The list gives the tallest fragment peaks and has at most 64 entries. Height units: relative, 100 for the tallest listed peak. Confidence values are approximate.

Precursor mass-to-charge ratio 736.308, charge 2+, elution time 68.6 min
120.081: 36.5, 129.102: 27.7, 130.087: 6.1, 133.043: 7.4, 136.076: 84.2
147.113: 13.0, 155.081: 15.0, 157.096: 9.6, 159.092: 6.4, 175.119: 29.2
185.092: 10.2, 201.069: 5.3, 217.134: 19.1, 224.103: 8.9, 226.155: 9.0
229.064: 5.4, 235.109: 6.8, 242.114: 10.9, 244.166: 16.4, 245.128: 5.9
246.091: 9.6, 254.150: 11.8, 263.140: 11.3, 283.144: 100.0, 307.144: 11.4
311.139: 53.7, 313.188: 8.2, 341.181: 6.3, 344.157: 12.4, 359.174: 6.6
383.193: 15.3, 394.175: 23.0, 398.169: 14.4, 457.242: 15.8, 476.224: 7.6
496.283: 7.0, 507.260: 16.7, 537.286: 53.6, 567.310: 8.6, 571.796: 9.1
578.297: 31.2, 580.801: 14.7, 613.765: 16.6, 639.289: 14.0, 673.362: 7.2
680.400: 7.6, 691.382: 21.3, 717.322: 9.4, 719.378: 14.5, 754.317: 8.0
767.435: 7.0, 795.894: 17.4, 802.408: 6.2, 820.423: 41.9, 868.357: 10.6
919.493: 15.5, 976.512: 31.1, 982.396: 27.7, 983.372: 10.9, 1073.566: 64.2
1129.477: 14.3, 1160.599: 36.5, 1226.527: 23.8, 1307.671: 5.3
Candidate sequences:
  MNPFNNDYFN[-17.0265]GR	fair, 70%
  something unlisted	speculative, 30%
Assignments: imm F (120.08), imm Y (136.08), y1 (175.12), b2-NH3 (229.06), b2 (246.09), int NPF (359.17), y4 (476.22), y10^2+ (613.77), y5 (639.29), y6 (754.32), y7 (868.36), y8 (982.40), y9 (1129.48), y10 (1226.53)

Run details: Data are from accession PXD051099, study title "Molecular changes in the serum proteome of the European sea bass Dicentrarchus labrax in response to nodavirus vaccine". The sample material stems from Dicentrarchus labrax. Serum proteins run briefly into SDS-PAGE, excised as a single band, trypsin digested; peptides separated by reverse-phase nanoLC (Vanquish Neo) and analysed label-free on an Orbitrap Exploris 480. Sample details: material: blood serum. Protein cleavage by trypsin. Instrument = Orbitrap Exploris 480.